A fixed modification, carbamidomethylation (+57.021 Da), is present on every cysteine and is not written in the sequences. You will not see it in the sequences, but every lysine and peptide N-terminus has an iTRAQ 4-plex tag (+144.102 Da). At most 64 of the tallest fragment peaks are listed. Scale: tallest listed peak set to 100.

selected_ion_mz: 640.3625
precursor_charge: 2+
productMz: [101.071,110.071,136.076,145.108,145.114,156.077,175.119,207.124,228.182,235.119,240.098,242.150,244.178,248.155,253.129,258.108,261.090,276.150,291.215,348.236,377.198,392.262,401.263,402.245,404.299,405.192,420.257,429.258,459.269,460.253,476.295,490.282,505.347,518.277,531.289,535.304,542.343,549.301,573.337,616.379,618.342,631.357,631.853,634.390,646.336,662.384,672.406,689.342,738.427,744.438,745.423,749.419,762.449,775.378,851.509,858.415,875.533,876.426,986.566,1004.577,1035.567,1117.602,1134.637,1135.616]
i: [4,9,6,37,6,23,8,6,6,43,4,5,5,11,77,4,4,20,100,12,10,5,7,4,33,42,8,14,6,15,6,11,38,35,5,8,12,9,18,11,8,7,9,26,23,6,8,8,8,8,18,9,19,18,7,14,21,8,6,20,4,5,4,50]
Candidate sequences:
#1 MELQETIK [99%]
Elemental formula: C50[13C]6H98N12[15N]2O17S; Calculated monoisotopic mass: 1278.7097 Da; Intensity explained: 57%; Cleavages seen: 7 of 7; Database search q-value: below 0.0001; Taxon: Mus musculus
Interpreted peaks: 101.071 is imm(Q) | 145.108 is cleaved tag | 240.098 is internal QE-H2O | 242.150 is internal LQ | 248.155 is a1 | 258.108 is internal QE | 276.150 is b1 | 291.215 is y1 | 377.198 is a2 | 404.299 is y2 | 405.192 is b2 | 490.282 is a3 | 505.347 is y3 | 518.277 is b3 | 616.379 is y4-H2O | 618.342 is a4 | 631.357 is prec-H2O^2 | 631.853 is prec-NH3^2 | 634.390 is y4 | 646.336 is b4 | 744.438 is y5-H2O | 745.423 is y5-NH3 | 762.449 is y5 | 775.378 is b5 | 858.415 is b6-H2O | 875.533 is y6 | 876.426 is b6 | 986.566 is y7-H2O | 1004.577 is y7

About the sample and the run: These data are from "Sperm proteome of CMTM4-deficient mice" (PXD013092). Species of origin: Mus musculus. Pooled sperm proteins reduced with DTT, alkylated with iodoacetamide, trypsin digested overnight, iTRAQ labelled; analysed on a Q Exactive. Experimental condition: material: sperm; itraq mix: Cmtm4 knockout and wild type. Protease: trypsin. The mass spectrometer was Q Exactive.